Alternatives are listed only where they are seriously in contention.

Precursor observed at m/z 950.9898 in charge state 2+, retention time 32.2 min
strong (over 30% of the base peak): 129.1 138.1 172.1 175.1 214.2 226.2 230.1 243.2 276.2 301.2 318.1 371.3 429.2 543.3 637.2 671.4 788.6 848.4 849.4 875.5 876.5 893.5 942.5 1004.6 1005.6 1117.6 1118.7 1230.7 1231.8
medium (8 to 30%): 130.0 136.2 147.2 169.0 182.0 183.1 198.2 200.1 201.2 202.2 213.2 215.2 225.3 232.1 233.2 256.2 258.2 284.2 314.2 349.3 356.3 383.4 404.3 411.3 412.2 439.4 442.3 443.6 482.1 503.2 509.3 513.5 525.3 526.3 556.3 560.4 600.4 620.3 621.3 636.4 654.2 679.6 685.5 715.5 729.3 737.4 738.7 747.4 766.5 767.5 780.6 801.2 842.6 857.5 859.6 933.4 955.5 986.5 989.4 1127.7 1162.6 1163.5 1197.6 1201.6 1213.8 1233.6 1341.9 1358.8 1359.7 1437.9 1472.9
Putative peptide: DNAQNQLLESERVKEK (0.99)
Molecular formula: C78H133N25O30; Calculated monoisotopic mass: 1899.9650 Da; Cleavages seen: 13 of 15; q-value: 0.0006; From protein: Gliding motility protein GldO (BB050_00766, A0A1G5KDD9); Residues: 303-318
Labelled peaks: y1 147.2; y2 276.2; y3 404.3; y6 788.6; y7 875.5; y8 1004.6; y9 1117.6; y10 1230.7; y11 1358.8; y12 1472.9; y13^2 801.2; y15^2 893.5; b2 230.1; b3 301.2; b4 429.2; b5 543.3; b6 671.4; y1-H2O 129.1; y2-H2O 258.2; b2-NH3 213.2; b3-NH3 284.2; b5-H2O 525.3; b6-NH3 654.2; a2 202.2; y4 or y8^2 503.2; y7 13C 876.5; y8 13C 1005.6; y9 13C 1118.7; y10 13C 1231.8; y11 13C 1359.7

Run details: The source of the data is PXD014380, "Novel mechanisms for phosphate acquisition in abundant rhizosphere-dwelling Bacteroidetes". Species sampled: Flavobacterium sp. 316. Recorded for this sample: strain: DSM2064 (UW101); treatment: phosphate deplete; dose: 50 µM KH2PO4; medium: Minimal A medium with glucose. The protease here was trypsin. Spectrometer: Orbitrap Fusion ETD. The fragment scans are low resolution (about ±0.5 m/z).